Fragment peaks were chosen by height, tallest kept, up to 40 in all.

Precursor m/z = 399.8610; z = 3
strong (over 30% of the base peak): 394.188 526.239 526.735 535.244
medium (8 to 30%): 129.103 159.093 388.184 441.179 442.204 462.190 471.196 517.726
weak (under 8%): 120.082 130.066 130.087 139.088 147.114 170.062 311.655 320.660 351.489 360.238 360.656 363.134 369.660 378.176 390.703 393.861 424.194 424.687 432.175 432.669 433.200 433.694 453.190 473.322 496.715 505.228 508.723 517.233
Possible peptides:
* KWQDELGRK with a calcium ion in place of two protons (+37.947 Da) (unlocalised) (90%)
Neutral mass: 1196.561 Da
Interpreted peaks: 129.10 y1-H2O | 130.09 y1-NH3 | 147.11 y1 | 159.09 immonium W | 311.66 y5-H2O++ | 320.66 y5++ | 360.24 y3 | 363.13 b5++ | 369.66 y6-NH3++ | 378.18 y6++ | 393.86 p-H2O+++ | 394.19 p-NH3+++ | 433.20 y7-H2O++ | 433.69 y7-NH3++ | 442.20 y7++ | 473.32 y4 | 517.23 b8-H2O++ | 517.73 b8-NH3++ | 526.24 b8++ | 526.74 y8-NH3++ | 535.24 y8++

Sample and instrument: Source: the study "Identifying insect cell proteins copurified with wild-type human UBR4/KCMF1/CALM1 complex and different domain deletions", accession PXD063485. Species sampled: Trichoplusia ni. Experimental condition: strain: High Five cells; material: purified recombinant human UBR4/KCMF1/CALM1 complex with copurified insect proteins; extract: HisTrap affinity and size-exclusion purification. The peptides come from proteins digested with trypsin. Acquisition details: instrument Orbitrap Exploris 480, fragmentation HCD.